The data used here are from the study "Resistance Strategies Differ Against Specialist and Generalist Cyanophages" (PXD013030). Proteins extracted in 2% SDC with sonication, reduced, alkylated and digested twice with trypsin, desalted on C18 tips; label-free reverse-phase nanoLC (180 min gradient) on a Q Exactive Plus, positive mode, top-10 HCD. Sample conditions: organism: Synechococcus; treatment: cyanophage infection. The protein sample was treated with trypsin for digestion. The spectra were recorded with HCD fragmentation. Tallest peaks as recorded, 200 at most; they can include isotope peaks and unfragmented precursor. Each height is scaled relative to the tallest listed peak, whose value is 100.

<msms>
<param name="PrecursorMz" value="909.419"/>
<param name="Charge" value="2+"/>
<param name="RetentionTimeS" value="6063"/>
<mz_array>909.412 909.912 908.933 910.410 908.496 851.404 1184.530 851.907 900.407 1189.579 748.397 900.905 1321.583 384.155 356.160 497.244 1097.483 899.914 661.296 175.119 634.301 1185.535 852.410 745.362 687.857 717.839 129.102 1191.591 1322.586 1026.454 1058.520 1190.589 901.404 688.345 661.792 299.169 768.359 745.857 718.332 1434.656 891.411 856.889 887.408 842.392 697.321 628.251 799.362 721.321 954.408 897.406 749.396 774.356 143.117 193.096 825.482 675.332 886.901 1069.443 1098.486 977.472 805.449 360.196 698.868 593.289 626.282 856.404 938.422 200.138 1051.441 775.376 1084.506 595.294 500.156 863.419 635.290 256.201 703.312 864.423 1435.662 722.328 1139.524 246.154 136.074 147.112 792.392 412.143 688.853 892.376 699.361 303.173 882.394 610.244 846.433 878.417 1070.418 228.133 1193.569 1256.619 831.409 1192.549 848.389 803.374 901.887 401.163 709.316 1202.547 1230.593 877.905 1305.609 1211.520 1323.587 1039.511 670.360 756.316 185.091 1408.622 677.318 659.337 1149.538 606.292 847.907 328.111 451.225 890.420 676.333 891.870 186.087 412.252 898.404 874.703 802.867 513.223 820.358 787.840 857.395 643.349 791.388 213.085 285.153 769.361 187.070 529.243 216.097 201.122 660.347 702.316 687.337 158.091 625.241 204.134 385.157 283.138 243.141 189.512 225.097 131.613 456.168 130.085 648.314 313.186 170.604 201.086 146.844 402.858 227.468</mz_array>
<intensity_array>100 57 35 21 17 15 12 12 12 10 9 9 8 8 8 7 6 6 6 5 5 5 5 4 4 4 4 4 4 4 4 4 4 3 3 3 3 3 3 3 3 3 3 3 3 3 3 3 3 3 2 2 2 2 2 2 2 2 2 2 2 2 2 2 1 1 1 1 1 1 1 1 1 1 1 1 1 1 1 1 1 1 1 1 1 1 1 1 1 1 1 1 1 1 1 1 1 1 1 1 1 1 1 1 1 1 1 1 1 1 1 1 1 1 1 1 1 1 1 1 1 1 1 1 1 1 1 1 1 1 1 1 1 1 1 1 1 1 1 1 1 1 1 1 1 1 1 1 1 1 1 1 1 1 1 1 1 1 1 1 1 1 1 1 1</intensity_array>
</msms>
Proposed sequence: [Carbamidomethyl]-YYLHSAEEAAEHNAR
Conf.: fairly confident
PTMs: carbamidomethylation on the N-terminus
Chemical formula: C78H112N24O27
Share of listed intensity explained: 56%
Cleavages seen: 13 of 14
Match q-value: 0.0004
Neutral mass: 1816.823 Da
Annotated peaks: 136.074 = immonium Y, 158.091 = y1-NH3, 175.119 = y1, 186.087 = internal NA, 193.096 = a1, 201.086 = internal AE, 225.097 = internal HS, 246.154 = y2, 356.160 = a2, 360.196 = y3, 384.155 = b2, 385.157 = b2 iso1, 401.163 = internal AEEA, 497.244 = b3, 634.301 = b4, 661.296 = b11(2+), 661.792 = b11(2+) iso1, 703.312 = b5-H2O, 709.316 = y13-NH3(2+), 717.839 = y13(2+), 721.321 = b5, 722.328 = b5 iso1, 768.359 = y7, 769.361 = y7 iso1, 774.356 = b6-H2O, 799.362 = y14(2+), 897.406 = y8, 898.404 = y8 iso1, 900.407 = parent-H2O(2+), 900.905 = parent-H2O(2+) iso1, 901.404 = parent-H2O(2+) iso2, 909.412 = parent(2+), 909.912 = parent(2+) iso1, 910.410 = parent(2+) iso2, 1026.454 = y9, 1097.483 = y10, 1098.486 = y10 iso1, 1184.530 = y11, 1185.535 = y11 iso1, 1192.549 = b10, 1321.583 = b11, 1322.586 = b11 iso1, 1323.587 = b11 iso2, 1434.656 = y13, 1435.662 = y13 iso1